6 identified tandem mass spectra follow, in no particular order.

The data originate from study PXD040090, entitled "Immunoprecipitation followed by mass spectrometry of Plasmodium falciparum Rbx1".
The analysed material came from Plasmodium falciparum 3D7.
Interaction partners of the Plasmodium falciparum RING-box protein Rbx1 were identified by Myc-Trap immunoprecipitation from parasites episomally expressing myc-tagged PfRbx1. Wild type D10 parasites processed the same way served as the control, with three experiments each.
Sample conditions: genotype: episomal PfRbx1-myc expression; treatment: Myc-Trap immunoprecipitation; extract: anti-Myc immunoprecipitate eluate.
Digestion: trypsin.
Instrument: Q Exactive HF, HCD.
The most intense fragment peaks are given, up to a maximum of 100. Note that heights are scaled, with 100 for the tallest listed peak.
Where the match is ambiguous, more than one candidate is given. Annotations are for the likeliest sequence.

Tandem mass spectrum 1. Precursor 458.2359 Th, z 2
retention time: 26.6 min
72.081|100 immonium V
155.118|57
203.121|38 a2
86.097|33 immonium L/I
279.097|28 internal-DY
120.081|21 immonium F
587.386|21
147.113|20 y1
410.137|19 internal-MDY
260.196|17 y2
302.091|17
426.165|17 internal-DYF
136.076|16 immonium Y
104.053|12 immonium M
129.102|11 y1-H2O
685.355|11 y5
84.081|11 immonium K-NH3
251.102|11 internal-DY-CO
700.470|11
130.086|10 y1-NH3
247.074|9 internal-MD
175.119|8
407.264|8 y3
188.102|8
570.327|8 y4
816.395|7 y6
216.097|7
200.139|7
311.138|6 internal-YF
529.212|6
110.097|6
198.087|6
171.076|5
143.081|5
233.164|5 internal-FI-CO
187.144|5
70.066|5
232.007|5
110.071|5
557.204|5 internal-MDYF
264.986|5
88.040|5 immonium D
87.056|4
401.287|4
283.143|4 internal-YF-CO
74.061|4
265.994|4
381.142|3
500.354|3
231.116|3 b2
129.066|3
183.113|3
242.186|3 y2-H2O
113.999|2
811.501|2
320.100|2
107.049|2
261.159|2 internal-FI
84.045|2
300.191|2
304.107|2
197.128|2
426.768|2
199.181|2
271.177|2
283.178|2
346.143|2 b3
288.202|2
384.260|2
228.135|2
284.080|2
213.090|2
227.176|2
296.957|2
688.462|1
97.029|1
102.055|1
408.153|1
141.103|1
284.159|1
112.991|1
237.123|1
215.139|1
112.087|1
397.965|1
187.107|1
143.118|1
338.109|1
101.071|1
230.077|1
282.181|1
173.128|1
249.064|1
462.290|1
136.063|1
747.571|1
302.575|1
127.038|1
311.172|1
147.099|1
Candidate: VMDYFIK
Confidence in the match: 0.99

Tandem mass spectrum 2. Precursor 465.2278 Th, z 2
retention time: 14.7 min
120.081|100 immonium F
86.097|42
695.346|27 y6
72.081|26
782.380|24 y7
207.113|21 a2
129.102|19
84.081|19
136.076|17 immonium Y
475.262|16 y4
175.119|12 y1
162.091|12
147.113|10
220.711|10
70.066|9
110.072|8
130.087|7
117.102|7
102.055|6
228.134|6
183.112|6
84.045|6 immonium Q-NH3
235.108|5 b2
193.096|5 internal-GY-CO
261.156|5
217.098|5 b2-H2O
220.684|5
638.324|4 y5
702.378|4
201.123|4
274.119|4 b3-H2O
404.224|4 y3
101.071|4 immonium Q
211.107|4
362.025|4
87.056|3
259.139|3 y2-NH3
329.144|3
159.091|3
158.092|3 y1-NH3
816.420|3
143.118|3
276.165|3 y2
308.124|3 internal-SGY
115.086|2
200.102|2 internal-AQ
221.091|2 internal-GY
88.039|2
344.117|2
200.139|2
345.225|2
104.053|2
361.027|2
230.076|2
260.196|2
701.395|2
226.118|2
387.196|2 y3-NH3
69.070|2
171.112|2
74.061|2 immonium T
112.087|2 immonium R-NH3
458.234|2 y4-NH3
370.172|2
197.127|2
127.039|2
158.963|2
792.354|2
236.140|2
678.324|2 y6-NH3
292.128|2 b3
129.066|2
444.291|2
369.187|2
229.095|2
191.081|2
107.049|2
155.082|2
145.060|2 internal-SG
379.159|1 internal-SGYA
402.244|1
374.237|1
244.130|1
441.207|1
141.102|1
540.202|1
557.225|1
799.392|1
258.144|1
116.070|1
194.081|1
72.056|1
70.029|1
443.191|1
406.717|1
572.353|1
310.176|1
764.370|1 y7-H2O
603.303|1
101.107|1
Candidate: FSGYAQTR
Confidence in the match: 0.99

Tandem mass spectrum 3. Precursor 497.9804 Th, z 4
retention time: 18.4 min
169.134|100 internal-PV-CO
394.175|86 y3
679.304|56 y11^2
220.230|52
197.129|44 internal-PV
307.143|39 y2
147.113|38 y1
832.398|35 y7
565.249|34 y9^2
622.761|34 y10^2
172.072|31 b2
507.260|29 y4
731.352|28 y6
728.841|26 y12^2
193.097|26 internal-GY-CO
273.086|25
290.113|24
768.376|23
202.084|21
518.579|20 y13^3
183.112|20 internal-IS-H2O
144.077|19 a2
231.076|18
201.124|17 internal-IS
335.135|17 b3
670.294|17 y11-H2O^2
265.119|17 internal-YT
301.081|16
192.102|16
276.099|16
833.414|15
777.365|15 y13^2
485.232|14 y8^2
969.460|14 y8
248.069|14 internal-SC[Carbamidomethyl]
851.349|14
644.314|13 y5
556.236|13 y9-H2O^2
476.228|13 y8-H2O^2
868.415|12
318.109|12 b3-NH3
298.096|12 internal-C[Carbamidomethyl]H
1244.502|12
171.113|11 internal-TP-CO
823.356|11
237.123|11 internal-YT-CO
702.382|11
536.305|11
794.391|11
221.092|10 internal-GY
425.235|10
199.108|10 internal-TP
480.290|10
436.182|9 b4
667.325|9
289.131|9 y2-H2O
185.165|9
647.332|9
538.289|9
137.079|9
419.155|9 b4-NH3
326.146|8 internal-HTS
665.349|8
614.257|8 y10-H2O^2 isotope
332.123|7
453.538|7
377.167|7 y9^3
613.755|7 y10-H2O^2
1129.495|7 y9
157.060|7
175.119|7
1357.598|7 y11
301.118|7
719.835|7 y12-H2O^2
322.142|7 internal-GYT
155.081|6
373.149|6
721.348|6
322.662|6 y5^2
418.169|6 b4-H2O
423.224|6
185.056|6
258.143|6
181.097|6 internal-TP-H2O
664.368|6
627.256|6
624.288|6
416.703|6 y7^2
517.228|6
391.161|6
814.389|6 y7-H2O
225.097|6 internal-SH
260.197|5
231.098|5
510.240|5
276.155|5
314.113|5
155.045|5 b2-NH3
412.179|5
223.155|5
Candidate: NGYTPVLDC[Carbamidomethyl]HTSHISC[Carbamidomethyl]K
Confidence in the match: 0.99

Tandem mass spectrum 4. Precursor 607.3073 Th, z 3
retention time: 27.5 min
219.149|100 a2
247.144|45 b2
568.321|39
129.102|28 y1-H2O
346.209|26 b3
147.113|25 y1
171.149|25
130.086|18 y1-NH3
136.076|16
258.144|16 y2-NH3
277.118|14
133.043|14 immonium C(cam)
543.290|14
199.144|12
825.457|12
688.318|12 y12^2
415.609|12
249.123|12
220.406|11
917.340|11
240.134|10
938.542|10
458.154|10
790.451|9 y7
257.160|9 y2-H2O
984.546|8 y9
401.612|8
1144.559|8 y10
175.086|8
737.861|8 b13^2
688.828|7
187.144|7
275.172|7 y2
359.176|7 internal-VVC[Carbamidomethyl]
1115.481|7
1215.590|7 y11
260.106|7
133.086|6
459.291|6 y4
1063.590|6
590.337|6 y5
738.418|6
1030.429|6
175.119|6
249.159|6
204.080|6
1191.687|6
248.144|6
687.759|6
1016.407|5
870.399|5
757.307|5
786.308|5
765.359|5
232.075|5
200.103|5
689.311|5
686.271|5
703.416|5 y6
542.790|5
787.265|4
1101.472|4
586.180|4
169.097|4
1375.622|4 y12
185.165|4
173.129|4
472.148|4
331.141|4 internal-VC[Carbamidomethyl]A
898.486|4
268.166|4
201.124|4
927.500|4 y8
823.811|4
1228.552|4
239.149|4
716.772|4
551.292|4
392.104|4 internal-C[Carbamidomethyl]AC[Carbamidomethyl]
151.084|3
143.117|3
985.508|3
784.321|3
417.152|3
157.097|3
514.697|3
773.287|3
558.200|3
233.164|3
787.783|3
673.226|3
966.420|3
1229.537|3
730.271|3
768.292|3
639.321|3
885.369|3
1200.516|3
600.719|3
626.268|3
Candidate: FVVVC[Carbamidomethyl]AC[Carbamidomethyl]GHSLMIAQK
Confidence in the match: 0.99

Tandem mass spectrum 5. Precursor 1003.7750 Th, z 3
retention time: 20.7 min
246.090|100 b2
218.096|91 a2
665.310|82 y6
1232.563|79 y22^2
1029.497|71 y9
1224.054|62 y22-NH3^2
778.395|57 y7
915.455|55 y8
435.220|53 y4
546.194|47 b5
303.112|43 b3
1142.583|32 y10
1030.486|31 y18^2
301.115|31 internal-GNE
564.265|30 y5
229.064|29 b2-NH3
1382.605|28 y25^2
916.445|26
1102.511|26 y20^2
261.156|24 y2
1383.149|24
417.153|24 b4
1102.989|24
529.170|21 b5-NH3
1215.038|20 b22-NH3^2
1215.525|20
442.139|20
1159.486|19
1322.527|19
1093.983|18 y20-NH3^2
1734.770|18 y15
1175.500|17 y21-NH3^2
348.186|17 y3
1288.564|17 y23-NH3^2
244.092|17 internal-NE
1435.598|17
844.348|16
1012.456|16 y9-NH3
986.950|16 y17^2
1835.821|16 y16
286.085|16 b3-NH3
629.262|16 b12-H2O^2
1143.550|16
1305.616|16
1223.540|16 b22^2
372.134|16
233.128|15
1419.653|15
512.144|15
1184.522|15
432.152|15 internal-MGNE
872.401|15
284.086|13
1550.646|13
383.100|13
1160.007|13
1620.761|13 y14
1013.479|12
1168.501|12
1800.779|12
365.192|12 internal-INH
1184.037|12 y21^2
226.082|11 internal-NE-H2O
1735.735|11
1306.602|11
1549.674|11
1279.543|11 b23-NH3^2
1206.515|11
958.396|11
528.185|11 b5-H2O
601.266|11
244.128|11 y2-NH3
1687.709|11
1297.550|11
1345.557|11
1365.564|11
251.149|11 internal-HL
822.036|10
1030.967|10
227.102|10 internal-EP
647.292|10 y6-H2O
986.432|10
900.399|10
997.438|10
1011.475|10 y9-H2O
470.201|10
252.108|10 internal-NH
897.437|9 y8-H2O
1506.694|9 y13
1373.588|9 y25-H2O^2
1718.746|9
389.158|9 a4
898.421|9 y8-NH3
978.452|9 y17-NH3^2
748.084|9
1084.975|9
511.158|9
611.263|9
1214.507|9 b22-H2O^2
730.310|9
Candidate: NMGNEPYGSSHTNNSNYINHLTESSNK
Confidence in the match: 0.99

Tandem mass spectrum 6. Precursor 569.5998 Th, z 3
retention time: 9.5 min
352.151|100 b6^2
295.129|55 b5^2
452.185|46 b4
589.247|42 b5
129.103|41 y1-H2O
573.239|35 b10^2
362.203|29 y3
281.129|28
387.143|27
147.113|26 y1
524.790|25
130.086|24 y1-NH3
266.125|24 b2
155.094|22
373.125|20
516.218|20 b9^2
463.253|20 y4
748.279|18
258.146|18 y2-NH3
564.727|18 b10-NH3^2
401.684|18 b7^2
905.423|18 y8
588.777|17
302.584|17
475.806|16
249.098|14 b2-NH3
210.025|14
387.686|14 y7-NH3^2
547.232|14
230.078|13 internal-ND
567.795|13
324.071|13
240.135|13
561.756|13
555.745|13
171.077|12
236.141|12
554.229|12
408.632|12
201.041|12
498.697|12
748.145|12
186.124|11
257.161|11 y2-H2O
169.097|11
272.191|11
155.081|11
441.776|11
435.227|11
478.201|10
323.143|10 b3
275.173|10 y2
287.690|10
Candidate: HQGEHNVNDNVTSQK
Confidence in the match: 0.99